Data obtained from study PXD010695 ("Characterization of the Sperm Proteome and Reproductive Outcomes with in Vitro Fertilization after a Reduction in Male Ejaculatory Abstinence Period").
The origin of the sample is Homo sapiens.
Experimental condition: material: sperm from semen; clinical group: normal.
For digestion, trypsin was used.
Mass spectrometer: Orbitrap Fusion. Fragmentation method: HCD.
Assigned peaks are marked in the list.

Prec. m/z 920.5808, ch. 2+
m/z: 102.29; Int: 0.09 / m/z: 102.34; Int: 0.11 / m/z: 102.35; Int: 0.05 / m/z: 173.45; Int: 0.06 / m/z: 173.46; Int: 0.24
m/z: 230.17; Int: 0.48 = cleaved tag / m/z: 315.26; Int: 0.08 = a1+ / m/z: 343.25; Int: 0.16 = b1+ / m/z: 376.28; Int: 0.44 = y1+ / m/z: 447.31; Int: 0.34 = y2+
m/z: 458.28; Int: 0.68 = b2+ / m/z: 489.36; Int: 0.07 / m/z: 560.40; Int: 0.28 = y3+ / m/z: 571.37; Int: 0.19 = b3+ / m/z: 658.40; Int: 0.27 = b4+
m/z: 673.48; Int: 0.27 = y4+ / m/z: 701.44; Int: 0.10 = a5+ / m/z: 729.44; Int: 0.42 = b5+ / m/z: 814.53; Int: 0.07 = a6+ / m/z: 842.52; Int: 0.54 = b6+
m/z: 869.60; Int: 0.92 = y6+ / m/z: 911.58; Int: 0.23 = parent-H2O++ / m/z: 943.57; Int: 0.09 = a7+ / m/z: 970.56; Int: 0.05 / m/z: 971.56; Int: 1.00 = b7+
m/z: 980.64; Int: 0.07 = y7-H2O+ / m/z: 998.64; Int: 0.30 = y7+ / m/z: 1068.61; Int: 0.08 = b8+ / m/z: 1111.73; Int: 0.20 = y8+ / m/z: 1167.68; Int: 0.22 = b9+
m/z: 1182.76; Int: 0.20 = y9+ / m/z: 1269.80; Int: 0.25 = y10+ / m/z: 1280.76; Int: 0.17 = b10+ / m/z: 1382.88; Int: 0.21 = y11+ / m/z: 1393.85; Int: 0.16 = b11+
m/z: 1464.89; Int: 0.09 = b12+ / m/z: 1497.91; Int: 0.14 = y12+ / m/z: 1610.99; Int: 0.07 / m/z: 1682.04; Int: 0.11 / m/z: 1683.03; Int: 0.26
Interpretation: [TMT6plex]-LDLSALEPVLLAK[TMT6plex] (almost certain)
Chemical formula: C80[13C]8H152N16[15N]2O23 | Monoisotopic mass: 1839.1487 Da | Error: -0.9 ppm | Explained intensity: 89% | Bonds covered: 12 of 12 | From protein: Dynein axonemal heavy chain 6 (DNAH6, Q9C0G6) | Species: Homo sapiens | Residues whose order the peaks leave open: none